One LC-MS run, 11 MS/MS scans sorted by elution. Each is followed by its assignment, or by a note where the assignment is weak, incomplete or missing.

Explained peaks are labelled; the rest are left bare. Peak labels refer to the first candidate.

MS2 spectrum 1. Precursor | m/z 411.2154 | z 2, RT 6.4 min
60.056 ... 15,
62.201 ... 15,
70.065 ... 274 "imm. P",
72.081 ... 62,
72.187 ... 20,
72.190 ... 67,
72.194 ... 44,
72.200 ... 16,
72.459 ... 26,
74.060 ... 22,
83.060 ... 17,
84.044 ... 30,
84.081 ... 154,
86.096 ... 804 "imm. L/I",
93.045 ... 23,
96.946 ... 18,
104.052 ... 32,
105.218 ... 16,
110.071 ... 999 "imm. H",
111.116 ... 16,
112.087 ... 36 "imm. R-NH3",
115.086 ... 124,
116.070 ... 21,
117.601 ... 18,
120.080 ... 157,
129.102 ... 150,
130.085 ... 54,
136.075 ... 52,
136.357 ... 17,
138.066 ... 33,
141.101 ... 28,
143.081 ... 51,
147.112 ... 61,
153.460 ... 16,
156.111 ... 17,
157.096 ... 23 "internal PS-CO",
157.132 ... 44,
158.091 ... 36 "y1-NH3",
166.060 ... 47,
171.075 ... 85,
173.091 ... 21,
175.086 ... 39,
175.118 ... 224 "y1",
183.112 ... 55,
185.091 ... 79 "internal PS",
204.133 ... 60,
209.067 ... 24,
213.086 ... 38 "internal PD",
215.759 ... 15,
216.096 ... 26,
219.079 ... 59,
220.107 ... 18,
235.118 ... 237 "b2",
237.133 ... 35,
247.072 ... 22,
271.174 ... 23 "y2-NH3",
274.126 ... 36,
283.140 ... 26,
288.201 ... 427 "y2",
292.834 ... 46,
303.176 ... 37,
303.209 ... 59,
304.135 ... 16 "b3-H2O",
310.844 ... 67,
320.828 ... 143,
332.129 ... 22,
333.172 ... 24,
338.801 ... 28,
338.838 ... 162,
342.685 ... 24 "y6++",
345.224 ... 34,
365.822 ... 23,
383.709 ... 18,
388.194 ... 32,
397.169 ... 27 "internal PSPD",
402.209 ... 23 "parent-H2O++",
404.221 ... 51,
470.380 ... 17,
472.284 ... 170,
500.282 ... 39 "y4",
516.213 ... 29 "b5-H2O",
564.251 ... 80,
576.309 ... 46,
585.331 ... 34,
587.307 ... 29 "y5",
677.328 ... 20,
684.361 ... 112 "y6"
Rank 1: HPSPDIR - 50%; HPDPSIR - 10%
Another sequence also explains some of the peaks.

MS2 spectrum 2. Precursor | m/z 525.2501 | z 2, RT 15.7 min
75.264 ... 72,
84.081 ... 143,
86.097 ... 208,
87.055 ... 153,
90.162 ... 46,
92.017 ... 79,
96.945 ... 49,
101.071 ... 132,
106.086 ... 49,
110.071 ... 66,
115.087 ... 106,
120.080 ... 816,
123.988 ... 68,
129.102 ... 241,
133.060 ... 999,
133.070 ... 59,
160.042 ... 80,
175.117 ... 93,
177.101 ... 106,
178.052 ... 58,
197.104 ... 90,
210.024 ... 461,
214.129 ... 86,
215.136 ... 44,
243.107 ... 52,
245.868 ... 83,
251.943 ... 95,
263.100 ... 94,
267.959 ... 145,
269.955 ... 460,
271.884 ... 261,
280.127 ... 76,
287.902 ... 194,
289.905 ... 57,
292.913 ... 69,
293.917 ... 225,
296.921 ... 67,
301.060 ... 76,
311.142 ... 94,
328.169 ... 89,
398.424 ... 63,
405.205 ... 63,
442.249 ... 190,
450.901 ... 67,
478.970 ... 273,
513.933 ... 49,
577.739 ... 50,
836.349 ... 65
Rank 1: no confident match

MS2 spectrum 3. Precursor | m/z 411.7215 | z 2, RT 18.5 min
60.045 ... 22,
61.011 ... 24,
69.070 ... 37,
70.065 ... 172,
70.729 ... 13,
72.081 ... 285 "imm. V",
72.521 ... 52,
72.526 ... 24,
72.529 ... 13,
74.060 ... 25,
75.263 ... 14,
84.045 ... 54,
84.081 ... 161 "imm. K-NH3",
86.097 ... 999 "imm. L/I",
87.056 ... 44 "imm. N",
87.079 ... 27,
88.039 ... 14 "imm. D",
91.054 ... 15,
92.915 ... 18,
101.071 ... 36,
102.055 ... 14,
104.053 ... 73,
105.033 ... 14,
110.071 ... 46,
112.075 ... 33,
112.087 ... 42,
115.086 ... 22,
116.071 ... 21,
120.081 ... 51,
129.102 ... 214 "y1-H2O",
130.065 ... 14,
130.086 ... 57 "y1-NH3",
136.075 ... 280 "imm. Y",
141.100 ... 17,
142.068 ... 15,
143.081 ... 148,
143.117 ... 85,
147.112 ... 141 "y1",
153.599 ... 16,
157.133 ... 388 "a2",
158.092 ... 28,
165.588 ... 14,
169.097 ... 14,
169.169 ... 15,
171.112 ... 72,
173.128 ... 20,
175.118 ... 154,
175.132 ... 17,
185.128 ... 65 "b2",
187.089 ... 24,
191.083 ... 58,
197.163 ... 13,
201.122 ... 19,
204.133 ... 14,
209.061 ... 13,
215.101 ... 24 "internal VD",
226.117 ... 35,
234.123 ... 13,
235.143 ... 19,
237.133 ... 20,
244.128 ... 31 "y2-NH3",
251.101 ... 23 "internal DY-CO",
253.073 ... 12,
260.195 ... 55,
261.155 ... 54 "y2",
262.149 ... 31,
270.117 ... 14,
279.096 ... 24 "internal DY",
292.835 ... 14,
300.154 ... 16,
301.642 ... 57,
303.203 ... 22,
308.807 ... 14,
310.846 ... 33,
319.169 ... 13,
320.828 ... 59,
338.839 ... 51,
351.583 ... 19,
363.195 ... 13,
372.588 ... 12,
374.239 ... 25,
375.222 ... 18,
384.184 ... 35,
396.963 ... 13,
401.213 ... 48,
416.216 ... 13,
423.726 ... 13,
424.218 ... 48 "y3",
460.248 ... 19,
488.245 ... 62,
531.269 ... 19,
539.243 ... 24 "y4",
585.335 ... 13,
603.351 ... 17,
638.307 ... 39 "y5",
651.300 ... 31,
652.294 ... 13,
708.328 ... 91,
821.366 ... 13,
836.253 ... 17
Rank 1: AIVDYNK - 75%

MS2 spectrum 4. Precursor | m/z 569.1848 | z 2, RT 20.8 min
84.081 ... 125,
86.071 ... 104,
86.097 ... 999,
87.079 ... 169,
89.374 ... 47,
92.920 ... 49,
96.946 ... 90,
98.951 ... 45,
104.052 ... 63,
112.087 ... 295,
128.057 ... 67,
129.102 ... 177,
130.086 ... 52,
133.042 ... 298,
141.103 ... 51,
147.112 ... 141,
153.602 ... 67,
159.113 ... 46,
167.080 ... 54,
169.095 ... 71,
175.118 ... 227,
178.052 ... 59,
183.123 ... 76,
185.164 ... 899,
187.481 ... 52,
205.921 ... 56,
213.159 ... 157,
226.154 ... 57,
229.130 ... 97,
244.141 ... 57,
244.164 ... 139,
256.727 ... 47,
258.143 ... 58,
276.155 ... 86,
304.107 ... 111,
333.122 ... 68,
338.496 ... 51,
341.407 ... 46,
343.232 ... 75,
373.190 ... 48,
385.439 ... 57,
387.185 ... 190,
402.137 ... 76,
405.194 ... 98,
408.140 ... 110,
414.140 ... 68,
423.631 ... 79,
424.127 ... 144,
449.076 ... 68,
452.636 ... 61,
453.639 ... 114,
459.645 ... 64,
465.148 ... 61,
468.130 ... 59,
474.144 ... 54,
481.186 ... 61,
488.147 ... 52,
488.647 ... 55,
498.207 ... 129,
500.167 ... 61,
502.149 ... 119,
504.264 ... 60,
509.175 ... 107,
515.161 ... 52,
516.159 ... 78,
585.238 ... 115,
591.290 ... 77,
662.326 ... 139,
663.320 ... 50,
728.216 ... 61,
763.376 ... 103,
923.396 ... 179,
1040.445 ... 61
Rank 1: no peptide assigned

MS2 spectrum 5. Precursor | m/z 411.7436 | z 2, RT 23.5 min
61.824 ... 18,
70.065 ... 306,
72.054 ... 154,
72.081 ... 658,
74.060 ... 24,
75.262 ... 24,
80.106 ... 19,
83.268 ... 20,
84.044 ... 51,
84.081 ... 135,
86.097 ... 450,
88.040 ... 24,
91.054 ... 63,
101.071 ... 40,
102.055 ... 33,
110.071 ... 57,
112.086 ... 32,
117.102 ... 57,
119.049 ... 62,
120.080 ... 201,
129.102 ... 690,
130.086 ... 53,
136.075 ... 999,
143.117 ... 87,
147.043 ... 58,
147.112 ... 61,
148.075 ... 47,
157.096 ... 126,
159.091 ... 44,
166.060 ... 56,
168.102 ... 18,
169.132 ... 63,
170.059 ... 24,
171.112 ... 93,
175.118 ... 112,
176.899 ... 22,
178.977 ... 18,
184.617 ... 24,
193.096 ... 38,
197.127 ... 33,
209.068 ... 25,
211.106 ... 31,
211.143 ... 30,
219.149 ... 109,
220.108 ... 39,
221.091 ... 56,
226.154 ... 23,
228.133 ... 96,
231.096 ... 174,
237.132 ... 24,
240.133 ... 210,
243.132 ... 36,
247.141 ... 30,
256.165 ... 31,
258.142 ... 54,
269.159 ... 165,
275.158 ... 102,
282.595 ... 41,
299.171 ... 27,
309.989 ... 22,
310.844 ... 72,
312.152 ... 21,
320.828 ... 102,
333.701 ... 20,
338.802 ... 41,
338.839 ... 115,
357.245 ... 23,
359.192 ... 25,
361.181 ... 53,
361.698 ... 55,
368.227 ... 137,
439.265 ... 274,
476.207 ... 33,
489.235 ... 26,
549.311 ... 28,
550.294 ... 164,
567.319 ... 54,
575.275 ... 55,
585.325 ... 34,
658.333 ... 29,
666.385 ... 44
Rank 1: unknown

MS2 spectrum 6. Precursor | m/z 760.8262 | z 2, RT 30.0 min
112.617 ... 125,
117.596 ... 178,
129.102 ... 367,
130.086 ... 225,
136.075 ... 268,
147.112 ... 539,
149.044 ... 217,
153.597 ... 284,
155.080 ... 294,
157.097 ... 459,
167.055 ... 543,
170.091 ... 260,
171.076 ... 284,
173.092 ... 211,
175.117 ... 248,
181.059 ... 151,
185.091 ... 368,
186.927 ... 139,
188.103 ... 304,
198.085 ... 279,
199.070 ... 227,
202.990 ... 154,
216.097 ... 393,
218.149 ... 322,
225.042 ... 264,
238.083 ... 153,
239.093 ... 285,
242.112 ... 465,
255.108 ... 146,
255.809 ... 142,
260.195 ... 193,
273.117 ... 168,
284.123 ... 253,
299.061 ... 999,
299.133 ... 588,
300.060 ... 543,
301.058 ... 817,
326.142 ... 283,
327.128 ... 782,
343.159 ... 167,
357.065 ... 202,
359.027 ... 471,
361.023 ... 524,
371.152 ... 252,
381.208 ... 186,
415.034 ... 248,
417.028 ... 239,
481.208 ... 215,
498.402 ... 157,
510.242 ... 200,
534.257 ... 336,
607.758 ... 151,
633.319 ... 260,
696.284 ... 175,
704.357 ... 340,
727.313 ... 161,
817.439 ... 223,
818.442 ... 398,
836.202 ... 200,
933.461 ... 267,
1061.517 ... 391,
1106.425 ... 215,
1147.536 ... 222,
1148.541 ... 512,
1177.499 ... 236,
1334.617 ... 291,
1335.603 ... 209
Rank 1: no reliable match

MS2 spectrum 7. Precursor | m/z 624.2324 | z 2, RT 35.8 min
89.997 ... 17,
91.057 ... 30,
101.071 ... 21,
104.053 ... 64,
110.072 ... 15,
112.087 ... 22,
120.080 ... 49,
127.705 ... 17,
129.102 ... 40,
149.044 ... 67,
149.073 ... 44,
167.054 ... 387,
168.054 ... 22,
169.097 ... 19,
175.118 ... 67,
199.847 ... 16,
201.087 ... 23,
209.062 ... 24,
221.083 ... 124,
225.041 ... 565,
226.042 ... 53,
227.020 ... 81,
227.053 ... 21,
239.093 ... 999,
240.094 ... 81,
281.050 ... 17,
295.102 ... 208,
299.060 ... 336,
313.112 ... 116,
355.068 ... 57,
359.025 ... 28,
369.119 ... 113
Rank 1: no reliable match

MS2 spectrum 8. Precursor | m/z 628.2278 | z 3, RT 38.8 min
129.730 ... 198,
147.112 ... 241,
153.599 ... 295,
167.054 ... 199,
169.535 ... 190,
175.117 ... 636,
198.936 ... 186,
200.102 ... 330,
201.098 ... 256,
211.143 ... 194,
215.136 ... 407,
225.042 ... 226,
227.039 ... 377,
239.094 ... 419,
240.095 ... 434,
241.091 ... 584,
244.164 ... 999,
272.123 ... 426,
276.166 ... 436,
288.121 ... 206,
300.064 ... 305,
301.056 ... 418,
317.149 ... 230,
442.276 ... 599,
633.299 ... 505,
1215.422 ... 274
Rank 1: no reliable match

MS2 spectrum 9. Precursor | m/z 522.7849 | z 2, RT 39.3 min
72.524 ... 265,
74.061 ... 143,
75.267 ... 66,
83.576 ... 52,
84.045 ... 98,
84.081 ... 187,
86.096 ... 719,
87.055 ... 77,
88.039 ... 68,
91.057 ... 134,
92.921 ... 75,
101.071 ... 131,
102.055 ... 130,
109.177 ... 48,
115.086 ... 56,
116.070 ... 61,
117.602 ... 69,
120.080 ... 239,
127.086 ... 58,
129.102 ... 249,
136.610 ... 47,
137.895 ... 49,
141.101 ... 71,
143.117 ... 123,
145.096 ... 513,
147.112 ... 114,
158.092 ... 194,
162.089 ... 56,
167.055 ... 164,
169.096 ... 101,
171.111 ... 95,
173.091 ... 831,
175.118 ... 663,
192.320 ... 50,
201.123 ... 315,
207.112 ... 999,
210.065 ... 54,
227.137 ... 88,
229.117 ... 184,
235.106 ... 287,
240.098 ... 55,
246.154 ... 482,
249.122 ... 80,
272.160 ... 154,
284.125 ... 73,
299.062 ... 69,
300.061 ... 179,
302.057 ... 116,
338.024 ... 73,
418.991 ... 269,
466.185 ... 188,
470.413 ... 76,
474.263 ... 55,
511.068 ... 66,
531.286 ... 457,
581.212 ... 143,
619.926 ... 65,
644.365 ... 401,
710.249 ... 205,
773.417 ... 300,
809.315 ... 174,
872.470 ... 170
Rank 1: no reliable match

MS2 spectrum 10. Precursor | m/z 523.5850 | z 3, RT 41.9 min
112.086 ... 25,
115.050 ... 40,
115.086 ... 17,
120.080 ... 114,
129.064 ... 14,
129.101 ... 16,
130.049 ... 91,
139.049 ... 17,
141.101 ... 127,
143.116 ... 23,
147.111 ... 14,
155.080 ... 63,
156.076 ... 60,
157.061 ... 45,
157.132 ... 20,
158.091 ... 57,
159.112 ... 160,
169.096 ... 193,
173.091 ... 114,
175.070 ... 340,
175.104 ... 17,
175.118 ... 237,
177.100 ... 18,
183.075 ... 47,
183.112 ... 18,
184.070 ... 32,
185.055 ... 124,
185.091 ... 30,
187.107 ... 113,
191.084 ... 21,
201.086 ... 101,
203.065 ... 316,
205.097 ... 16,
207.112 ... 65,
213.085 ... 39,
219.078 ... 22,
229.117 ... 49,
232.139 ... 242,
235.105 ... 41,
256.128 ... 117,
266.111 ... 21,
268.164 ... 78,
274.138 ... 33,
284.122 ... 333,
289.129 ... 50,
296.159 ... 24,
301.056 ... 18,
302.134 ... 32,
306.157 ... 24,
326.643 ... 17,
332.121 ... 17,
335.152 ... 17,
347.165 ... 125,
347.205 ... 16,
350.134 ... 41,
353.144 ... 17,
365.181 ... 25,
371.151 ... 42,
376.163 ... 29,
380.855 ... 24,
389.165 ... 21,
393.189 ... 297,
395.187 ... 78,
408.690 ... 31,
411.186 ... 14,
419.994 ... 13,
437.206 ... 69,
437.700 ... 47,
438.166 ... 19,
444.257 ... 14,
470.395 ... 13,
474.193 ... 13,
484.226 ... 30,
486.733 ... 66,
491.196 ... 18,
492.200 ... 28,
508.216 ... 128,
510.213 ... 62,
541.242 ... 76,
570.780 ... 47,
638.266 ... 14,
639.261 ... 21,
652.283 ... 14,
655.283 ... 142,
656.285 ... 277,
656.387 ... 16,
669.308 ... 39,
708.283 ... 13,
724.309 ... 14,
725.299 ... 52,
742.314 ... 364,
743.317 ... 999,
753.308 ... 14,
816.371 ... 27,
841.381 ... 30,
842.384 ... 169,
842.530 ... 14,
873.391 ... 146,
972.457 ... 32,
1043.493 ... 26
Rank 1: no peptide assigned
Some peaks fit a peptide that may have been co-isolated: DSVSFDSMR/2 at m/z 522.22, with 175.118 y1, 203.065 b2, 302.134 b3, 306.157 y2, 389.165 b4, 393.189 y3, 508.216 y4, 655.283 y5, 742.314 y6

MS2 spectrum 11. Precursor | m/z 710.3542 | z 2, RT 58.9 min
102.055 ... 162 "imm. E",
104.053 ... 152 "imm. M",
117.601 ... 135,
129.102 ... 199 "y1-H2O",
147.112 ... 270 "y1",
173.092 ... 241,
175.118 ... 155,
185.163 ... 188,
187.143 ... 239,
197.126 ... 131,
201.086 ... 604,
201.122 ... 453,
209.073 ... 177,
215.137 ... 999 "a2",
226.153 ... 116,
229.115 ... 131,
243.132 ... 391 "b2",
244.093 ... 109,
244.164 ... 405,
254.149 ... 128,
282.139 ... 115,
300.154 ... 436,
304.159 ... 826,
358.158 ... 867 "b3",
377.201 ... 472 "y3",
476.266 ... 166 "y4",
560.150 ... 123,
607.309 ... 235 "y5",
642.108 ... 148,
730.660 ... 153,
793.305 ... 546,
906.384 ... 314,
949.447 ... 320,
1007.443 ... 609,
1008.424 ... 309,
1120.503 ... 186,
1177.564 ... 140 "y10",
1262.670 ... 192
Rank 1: LEDIENVMVTEK - 90%
Monoisotopic mass: 1418.6963 Da | Matched intensity: 35%

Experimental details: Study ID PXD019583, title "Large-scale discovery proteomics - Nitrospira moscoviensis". Derived from Nitrospira moscoviensis. Sample conditions: run type: fraction series; strain: M-1; genome: NZ_CP011801.1; material: cells; medium: NOB mineral salts medium with nitrite; setting: membrane bioreactor, steady state; extract: soluble protein fraction, high pH reversed-phase fractionated; fraction: high pH fraction 2. Digestion enzyme: trypsin. Tandem mass spectra were obtained on Q Exactive.